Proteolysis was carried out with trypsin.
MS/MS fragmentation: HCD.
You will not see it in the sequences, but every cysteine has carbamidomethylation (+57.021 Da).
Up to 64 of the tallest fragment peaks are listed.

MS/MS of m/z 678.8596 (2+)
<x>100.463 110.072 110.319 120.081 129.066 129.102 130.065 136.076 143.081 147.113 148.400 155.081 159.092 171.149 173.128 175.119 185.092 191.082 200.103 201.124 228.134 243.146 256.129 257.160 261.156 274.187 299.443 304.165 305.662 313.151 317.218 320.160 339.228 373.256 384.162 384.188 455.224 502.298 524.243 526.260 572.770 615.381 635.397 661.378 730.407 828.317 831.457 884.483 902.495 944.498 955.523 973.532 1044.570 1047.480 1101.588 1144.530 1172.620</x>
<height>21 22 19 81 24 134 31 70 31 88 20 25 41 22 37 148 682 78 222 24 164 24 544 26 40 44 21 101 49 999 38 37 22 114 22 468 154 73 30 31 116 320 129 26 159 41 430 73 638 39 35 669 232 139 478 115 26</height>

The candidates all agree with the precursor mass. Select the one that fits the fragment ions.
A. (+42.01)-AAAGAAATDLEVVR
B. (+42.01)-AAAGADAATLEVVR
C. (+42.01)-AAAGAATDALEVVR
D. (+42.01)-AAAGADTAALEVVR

Candidate A: (+42.01)-AAAGAAATDLEVVR.

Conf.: secure
Peak identities:
  129.066 int(AG)
  143.081 int(AA)
  175.119 y1
  185.092 b2
  200.103 int(AAG)
  228.134 a3
  256.129 b3
  257.160 y2-NH3
  274.187 y2
  313.151 b4
  373.256 y3
  384.188 b5
  455.224 b6
  502.298 y4
  526.260 b7
  615.381 y5
  730.407 y6
  831.457 y7
  884.483 y8-H2O
  902.495 y8
  955.523 y9-H2O
  973.532 y9
  1044.570 y10
  1101.588 y11
  1172.620 y12